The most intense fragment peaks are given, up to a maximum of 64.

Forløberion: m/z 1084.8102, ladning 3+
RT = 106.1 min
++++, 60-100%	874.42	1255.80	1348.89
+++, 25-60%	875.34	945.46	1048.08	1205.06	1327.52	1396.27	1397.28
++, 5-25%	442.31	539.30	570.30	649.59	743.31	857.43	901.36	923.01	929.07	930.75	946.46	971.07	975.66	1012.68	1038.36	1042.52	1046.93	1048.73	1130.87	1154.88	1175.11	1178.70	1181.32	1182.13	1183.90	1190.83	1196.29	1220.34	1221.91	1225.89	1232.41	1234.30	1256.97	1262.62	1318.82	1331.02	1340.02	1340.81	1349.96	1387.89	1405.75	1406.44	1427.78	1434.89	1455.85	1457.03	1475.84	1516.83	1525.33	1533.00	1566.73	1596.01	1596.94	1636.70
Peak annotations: none
Interpretation: unassigned
Measured neutral mass: 3251.409 Da

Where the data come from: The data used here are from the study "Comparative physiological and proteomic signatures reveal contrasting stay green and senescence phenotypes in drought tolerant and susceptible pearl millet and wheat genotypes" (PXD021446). The study covers Triticum aestivum and [Pennisetum] glaucum subsp. monodii. Comparative physiological and proteomic study of drought stress responses in drought-tolerant and susceptible genotypes of pearl millet (843-22B, ICTP8203) and wheat (White Fife, TRI 5630). Roots, leaves and seeds were collected from well-watered control and drought-stressed plants with four biological replicates per condition to define stay-green and senescence proteome signatures. Proteolytic enzyme: trypsin. Tandem mass spectra were obtained on LTQ Orbitrap Elite by means of CID fragmentation. Expect fragment mass errors of up to 0.5 m/z.